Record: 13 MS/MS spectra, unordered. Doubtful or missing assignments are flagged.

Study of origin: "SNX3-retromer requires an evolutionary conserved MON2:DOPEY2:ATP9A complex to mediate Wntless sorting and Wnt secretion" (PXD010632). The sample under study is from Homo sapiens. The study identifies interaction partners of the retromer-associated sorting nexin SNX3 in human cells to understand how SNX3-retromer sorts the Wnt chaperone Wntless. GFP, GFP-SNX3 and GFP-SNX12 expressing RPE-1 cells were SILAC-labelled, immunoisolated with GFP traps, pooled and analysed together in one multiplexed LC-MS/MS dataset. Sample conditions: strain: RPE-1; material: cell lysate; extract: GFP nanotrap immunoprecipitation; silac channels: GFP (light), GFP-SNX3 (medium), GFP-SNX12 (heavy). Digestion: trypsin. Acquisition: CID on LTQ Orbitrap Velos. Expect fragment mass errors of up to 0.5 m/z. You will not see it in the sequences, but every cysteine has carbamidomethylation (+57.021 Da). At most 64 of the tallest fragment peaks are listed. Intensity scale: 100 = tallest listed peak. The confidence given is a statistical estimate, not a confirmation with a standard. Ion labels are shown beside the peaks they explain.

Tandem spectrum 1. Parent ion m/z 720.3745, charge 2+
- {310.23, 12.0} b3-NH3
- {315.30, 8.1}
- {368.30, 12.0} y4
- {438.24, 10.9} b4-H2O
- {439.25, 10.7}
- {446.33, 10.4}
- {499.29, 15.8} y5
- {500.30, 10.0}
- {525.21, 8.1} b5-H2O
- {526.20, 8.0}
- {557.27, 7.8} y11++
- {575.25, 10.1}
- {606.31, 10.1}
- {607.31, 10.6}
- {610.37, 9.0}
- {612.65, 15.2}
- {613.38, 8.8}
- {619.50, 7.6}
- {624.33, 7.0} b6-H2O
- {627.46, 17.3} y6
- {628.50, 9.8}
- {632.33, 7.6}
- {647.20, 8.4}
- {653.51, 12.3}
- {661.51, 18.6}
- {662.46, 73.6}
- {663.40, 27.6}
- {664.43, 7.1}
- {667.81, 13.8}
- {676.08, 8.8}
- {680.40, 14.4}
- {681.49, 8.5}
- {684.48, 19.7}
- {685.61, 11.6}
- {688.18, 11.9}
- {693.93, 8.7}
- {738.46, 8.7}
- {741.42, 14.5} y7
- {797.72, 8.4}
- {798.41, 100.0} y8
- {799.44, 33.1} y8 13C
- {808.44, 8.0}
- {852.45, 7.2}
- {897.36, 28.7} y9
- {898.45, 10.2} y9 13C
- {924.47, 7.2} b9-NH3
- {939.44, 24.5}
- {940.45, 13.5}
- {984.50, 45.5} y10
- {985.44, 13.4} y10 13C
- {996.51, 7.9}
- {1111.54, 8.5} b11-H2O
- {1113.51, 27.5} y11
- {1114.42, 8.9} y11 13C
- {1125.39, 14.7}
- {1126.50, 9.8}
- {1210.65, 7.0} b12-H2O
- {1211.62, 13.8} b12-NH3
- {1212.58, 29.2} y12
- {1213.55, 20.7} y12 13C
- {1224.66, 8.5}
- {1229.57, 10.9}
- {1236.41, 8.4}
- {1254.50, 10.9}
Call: QVVESVGNQMGVGK(+8.01) (99%)
Mods: a heavy SILAC label on K14
Molecular formula: C53[13C]6H102N16[15N]2O21S

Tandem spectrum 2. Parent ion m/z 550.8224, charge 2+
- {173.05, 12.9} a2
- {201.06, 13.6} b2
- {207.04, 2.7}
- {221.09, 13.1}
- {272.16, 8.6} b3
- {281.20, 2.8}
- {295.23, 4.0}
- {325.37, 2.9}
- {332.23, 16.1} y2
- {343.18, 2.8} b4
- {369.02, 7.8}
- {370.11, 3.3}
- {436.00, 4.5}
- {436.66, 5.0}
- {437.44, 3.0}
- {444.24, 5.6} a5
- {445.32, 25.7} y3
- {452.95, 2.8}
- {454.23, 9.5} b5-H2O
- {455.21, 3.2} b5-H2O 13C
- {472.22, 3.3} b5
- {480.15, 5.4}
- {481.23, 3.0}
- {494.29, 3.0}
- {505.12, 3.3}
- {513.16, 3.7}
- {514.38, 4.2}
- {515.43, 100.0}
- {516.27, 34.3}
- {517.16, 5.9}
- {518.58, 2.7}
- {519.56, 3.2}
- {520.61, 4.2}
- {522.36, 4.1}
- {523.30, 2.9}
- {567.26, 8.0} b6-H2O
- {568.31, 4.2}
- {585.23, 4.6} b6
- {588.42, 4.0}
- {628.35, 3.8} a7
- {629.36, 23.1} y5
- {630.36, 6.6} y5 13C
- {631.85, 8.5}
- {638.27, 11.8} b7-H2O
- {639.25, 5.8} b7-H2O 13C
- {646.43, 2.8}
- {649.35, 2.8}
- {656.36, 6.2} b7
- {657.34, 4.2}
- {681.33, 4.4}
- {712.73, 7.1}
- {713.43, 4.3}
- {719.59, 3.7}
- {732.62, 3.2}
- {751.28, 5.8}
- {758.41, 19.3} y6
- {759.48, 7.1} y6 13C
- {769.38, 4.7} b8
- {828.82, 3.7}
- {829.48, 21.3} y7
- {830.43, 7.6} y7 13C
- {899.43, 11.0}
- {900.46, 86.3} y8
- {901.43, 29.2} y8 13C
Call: TVAAELAIFR(+10.01) (99%)
Mods: a heavy SILAC label on R10
Molecular formula: C44[13C]6H83N9[15N]4O14

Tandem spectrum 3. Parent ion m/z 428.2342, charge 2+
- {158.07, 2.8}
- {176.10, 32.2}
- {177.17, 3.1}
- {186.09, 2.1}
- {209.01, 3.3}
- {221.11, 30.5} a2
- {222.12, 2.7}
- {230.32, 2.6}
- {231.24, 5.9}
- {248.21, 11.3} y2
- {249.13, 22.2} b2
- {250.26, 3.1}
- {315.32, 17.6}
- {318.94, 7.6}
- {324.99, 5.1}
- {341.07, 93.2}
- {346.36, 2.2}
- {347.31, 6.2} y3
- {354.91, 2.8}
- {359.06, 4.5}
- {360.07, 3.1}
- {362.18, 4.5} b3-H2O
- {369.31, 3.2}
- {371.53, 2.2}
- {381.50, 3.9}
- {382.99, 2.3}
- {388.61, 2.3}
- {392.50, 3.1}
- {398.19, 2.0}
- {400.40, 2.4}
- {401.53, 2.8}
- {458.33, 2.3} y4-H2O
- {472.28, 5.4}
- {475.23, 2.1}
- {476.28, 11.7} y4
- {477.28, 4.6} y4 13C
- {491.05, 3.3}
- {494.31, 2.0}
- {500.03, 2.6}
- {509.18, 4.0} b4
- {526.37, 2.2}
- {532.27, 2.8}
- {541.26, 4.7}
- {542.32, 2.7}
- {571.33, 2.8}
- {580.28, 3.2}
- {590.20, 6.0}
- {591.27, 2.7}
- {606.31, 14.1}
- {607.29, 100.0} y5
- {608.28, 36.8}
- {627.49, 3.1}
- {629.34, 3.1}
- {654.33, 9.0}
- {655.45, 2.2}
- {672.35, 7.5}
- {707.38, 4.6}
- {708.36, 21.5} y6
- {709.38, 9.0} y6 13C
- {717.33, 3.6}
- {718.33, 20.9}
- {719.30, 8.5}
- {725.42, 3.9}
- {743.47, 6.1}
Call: FTMEVPK(+4.03) (99%)
Mods: a SILAC label on K7
Molecular formula: C39H58[2H]4N8O11S

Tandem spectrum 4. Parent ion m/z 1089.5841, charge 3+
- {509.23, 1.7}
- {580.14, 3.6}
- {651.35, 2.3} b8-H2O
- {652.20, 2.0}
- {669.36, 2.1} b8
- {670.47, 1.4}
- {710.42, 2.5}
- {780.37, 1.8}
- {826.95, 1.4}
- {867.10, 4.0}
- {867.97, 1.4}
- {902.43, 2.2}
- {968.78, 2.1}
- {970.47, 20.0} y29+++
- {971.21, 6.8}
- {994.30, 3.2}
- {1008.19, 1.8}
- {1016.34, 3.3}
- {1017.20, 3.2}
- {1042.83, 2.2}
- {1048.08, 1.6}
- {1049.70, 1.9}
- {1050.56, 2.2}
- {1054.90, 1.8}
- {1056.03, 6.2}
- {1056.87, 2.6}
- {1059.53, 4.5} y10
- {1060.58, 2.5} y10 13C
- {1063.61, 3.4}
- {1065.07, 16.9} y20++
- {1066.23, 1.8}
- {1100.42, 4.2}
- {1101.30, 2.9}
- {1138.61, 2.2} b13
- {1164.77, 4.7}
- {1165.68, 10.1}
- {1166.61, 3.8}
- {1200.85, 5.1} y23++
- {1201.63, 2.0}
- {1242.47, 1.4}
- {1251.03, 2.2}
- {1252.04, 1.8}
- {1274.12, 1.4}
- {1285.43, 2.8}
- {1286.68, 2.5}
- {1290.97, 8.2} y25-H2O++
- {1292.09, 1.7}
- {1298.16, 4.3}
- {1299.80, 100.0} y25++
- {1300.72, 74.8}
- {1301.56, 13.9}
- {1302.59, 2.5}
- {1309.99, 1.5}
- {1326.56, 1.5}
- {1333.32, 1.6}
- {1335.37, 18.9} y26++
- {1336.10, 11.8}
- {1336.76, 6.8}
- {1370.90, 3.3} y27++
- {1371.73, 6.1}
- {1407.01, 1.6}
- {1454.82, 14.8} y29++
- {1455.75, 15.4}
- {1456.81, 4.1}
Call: ESAAPAAAPTAEAPPPSVVTR(+10.01)PEPQALPSPAIR(+10.01) (90%)
Mods: a heavy SILAC label on R21 and a heavy SILAC label on R33
Molecular formula: C131[13C]12H232N32[15N]8O46

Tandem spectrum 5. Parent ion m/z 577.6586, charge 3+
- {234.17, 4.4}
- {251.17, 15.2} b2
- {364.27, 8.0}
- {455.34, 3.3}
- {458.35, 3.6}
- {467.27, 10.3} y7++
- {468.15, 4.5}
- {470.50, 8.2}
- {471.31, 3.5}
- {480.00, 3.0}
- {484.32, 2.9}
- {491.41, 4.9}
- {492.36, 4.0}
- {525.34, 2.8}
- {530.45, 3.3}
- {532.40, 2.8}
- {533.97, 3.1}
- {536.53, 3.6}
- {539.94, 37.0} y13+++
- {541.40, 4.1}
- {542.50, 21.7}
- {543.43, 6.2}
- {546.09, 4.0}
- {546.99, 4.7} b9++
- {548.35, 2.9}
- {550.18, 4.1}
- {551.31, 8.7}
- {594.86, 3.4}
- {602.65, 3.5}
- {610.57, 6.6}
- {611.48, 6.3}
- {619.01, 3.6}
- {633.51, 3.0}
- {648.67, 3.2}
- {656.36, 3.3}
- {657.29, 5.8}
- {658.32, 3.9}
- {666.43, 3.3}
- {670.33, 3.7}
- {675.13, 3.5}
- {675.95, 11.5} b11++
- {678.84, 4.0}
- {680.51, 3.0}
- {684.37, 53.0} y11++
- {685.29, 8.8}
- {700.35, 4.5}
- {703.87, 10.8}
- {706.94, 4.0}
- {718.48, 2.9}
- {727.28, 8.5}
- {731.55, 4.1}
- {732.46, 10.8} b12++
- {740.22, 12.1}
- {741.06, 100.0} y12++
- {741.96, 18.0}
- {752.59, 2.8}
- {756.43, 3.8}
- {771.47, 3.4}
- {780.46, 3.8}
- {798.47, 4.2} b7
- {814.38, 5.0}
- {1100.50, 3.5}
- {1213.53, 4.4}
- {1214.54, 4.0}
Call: LHLFASEQR(+10.01)EEIIK(+8.01) (99%)
Mods: a heavy SILAC label on R9 and a heavy SILAC label on K14
Molecular formula: C65[13C]12H125N15[15N]6O23

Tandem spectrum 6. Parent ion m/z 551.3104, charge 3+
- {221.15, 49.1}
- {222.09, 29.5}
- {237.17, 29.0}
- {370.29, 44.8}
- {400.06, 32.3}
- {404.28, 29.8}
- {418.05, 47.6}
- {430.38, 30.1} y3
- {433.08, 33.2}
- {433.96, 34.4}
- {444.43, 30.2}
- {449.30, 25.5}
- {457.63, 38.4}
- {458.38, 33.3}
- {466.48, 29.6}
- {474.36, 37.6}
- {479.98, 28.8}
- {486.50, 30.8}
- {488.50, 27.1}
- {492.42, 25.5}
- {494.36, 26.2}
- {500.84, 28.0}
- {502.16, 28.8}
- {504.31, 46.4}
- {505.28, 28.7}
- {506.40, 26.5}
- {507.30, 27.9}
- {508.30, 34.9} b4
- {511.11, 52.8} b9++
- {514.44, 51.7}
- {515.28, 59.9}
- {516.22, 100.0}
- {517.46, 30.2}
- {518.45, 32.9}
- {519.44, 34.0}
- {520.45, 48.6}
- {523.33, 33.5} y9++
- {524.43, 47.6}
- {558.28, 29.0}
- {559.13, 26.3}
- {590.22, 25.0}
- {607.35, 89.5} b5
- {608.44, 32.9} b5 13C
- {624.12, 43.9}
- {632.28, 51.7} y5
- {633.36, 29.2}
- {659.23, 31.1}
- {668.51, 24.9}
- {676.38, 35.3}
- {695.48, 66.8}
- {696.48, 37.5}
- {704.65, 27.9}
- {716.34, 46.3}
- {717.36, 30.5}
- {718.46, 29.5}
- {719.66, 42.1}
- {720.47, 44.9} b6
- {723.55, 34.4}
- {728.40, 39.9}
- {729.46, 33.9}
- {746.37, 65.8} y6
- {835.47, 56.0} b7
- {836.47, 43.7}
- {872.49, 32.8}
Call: LR(+10.01)EVVLDANTTQFK(+8.01) (99%)
Mods: a heavy SILAC label on R2 and a heavy SILAC label on K14
Molecular formula: C60[13C]12H120N14[15N]6O23

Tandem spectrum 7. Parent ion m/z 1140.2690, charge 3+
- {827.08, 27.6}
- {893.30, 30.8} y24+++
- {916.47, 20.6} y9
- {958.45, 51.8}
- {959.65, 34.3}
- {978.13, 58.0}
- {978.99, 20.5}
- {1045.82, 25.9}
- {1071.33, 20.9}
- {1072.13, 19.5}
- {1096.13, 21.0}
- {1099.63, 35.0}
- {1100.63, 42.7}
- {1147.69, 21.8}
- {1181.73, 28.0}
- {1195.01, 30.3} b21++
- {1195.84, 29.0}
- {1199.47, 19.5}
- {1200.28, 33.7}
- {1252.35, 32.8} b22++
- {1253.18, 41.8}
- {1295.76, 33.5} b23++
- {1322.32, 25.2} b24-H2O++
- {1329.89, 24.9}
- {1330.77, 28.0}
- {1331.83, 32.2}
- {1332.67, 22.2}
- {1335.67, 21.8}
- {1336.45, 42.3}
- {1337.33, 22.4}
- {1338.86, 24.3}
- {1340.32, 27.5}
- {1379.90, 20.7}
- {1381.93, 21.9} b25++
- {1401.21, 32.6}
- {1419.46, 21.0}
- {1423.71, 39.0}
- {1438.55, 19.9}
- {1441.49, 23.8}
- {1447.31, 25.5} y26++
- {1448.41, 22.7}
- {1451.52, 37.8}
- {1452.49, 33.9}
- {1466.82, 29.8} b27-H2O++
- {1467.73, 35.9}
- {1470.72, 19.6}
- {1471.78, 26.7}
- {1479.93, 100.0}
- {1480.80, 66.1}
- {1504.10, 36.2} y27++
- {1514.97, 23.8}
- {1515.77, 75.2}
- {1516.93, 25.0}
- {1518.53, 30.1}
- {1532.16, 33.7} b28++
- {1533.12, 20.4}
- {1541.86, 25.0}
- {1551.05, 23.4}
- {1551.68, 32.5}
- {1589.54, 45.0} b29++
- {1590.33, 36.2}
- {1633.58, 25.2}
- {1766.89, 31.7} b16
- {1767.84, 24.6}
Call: GIEILTDMSR(+10.01)PVELSDR(+10.01)ETLLNSATTSLNSK(+8.01) (65%)

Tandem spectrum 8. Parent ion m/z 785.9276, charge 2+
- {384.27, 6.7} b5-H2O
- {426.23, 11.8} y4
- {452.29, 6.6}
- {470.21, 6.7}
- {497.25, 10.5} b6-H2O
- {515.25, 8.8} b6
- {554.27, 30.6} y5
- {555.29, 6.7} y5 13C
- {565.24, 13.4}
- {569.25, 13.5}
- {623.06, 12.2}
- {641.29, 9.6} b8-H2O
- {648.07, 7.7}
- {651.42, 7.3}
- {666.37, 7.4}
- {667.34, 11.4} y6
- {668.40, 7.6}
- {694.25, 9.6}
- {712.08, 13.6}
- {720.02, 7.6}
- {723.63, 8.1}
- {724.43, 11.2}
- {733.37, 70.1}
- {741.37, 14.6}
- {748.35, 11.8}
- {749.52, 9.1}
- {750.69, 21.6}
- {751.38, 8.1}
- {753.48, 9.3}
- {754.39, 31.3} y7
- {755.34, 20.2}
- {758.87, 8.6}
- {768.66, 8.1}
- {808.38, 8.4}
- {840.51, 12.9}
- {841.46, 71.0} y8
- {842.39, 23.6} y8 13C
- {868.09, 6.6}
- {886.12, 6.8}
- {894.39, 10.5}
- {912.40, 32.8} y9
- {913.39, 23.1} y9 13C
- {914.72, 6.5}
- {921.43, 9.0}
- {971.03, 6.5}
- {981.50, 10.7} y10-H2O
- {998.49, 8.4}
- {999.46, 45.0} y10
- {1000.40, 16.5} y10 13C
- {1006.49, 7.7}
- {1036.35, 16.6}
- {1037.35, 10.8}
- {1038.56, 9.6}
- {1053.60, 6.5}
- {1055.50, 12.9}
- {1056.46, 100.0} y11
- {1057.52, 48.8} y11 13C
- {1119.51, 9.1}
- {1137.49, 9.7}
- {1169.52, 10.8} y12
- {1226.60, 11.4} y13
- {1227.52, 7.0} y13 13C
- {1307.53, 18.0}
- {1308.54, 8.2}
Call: LGSSGLGSASSIQAAVR(+10.01) (99%)
Mods: a heavy SILAC label on R17
Molecular formula: C58[13C]6H113N17[15N]4O24

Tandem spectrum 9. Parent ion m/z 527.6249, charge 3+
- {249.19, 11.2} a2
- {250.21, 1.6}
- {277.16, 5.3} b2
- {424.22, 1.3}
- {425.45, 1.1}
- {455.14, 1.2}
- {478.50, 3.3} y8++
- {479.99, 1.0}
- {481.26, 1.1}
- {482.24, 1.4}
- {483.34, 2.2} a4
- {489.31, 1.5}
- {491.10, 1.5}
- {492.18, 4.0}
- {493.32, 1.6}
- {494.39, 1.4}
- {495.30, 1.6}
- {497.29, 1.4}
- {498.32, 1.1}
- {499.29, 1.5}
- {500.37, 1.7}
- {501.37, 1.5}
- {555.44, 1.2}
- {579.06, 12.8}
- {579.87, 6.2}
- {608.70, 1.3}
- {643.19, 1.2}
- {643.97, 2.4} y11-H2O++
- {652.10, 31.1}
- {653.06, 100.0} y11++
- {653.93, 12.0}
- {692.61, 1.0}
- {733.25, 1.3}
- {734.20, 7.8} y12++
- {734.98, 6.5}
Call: LYFSDATLDK(+4.03)IER(+6.02) (99%)
Mods: a SILAC label on K10 and a heavy SILAC label on R13
Molecular formula: C65[13C]6H107[2H]4N17O23

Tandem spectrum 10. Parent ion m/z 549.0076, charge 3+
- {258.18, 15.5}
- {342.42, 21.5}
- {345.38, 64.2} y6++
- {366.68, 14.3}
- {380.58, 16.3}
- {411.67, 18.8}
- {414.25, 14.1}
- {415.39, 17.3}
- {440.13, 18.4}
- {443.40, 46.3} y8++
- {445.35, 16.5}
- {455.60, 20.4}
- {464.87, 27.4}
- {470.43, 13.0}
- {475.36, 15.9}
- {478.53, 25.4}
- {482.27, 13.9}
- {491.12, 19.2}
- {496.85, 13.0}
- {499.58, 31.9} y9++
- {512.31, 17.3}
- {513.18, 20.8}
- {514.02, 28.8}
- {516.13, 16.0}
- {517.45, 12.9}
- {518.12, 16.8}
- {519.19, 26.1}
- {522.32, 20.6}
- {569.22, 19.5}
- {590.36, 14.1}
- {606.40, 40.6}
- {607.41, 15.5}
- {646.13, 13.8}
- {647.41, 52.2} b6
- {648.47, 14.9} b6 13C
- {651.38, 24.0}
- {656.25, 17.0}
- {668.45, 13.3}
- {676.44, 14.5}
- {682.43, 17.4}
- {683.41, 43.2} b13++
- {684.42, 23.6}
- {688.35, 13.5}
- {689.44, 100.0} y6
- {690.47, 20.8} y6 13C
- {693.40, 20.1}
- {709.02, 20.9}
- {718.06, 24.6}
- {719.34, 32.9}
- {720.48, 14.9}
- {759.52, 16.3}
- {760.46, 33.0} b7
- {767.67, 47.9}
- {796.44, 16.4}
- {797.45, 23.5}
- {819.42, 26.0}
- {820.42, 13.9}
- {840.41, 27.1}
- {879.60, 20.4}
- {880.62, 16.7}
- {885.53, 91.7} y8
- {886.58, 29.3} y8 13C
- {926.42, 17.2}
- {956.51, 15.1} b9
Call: TK(+4.03)DGQILPVPNVVVR(+6.02) (70%)

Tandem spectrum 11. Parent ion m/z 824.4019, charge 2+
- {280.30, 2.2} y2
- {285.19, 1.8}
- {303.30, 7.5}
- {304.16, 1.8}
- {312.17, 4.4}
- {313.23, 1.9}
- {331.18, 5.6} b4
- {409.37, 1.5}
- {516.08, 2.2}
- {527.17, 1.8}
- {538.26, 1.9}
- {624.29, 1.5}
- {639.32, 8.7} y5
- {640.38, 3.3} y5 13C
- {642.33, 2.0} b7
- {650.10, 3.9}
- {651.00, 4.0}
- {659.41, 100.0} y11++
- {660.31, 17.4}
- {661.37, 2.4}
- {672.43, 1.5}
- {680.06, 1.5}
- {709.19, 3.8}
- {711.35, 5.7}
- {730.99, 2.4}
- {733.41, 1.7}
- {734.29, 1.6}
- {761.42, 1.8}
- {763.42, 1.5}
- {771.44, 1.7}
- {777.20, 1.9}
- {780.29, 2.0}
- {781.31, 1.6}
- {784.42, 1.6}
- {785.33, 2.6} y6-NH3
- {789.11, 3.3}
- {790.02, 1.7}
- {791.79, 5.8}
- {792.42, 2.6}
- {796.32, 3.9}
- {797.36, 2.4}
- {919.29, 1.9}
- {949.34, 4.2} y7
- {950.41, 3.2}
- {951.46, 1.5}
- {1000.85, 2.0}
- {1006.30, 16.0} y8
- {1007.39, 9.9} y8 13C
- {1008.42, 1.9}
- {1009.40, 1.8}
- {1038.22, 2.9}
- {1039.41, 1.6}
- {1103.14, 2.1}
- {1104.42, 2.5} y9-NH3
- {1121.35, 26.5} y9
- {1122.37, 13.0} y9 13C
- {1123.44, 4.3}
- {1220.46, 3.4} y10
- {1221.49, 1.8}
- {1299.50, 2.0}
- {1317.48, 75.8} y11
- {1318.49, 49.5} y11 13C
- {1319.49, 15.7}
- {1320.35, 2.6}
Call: SSGVPVDGFYTEEVR(+6.02) (99%)
Mods: a heavy SILAC label on R15
Molecular formula: C66[13C]6H108N18O26

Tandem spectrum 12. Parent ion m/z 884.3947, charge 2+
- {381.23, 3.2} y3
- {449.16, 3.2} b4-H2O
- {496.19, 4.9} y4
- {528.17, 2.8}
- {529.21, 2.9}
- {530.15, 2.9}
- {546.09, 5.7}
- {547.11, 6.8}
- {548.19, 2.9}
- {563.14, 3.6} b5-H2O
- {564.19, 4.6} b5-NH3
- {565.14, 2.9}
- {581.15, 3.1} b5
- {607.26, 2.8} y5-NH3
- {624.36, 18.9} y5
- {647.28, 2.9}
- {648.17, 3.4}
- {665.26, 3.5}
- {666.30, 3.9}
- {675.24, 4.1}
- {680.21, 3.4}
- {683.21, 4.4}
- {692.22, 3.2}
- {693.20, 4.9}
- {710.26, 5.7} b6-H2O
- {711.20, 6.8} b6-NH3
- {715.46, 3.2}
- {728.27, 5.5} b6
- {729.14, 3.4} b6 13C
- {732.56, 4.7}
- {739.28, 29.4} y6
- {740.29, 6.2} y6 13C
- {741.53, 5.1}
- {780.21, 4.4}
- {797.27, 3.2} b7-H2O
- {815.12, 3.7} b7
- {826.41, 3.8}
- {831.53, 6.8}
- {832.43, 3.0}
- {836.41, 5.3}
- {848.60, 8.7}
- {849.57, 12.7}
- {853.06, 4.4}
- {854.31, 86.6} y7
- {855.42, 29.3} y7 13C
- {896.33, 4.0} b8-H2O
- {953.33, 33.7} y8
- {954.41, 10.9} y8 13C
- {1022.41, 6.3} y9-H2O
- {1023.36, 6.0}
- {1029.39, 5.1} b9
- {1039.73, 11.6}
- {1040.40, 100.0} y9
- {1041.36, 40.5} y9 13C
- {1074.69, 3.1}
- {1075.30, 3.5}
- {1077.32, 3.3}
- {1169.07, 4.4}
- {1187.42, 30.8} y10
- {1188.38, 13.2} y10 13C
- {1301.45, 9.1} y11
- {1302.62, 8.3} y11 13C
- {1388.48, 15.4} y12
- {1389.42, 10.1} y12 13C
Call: YSESNFSVDDQDLSR(+6.02) (99%)
Mods: a heavy SILAC label on R15
Molecular formula: C67[13C]6H108N20O31

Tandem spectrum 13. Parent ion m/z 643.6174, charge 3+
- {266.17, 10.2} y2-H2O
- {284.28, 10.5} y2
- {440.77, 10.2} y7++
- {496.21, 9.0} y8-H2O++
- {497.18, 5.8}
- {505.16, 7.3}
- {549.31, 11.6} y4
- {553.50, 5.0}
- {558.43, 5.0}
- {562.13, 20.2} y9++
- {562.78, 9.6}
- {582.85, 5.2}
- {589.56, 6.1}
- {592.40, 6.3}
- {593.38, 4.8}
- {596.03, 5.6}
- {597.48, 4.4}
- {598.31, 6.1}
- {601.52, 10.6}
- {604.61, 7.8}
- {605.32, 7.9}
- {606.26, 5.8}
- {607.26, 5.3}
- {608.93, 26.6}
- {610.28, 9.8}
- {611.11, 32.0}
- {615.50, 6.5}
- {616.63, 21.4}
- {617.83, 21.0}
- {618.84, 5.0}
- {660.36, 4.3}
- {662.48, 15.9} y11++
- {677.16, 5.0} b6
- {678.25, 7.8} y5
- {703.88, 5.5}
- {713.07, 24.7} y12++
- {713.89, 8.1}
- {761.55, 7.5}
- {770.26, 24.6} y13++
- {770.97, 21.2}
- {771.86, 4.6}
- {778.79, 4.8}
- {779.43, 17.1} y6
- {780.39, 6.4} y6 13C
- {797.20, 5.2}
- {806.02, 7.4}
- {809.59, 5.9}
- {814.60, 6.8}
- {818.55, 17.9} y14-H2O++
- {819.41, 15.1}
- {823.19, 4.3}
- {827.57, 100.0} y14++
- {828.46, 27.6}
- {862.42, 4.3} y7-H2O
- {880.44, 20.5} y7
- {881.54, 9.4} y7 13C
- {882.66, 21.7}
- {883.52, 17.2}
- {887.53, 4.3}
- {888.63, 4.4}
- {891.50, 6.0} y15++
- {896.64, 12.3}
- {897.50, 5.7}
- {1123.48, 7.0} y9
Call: M(+15.99)QNDTAENETTEK(+8.01)EEK(+8.01) (99%)
Mods: oxidation on M1, a heavy SILAC label on K13 and a heavy SILAC label on K16
Molecular formula: C62[13C]12H121N17[15N]4O36S